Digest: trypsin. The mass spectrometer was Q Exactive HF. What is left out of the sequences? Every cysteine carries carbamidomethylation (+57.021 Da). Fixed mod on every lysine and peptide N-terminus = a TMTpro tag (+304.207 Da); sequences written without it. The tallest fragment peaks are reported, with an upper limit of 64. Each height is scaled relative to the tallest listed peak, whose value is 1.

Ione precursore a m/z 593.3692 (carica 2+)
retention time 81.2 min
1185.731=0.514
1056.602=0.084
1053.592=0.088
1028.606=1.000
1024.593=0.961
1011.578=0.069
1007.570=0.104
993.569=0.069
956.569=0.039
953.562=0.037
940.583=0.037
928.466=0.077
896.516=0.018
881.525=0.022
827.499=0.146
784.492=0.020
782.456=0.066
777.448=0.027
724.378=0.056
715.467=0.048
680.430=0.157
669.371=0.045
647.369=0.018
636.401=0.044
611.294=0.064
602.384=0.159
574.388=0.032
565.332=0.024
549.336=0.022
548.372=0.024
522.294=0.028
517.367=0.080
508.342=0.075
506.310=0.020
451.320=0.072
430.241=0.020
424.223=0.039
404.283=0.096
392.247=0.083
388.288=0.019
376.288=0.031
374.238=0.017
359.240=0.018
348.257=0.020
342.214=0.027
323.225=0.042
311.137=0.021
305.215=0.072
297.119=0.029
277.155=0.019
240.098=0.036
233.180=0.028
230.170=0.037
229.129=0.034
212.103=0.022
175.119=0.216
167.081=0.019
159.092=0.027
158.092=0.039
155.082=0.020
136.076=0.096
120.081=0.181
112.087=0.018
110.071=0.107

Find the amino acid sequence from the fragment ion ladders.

Precursor record: m/z 593.3692 | charge 2+ | neutral mass 1184.724 Da.

Stepping through the y ions from the C-terminus, beginning from water plus a proton (19.018):
y1 175.119: +156.101 = R
y3 359.240: +184.121 = a gap that fits A + L/I (order open)
y4 506.310: +147.070 = F
y5 669.371: +163.061 = Y
y6 782.456: +113.085 = L/I
How far from the last y ion to MH+? 403.28 = V with the terminal +304.21

b series, N-terminal end first, starting from the mass of a proton (1.007):
b1 404.283: +403.276 = V with the terminal +304.21
b2 517.367: +113.084 = L/I
b3 680.430: +163.063 = Y
b4 827.499: +147.069 = F
b5 940.583: +113.084 = L/I
Last b -> MH+ - H2O (whole peptide): 227.14 = a gap that fits A + R, or L/I + N, or Q + V (order open)

The complement of y 175.119 lies 71.04 from b 940.583: A

The sequence assigned to this spectrum is VIYFLAR, and its computed mass is 1184.724 Da. These steps cannot tell L from I.

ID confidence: 99%
Peak annotations: [(112.087, "R-NH3 immonium"), (120.081, "F immonium"), (136.076, "Y immonium"), (158.092, "y1-NH3"), (175.119, "y1"), (229.129, "y2-NH3"), (305.215, "cleaved tag"), (342.214, "y3-NH3"), (359.240, "y3"), (376.288, "a1"), (404.283, "b1"), (424.223, "internal IYF"), (506.310, "y4"), (517.367, "b2"), (669.371, "y5"), (680.430, "b3"), (782.456, "y6"), (827.499, "b4"), (940.583, "b5"), (1185.731, "prec")]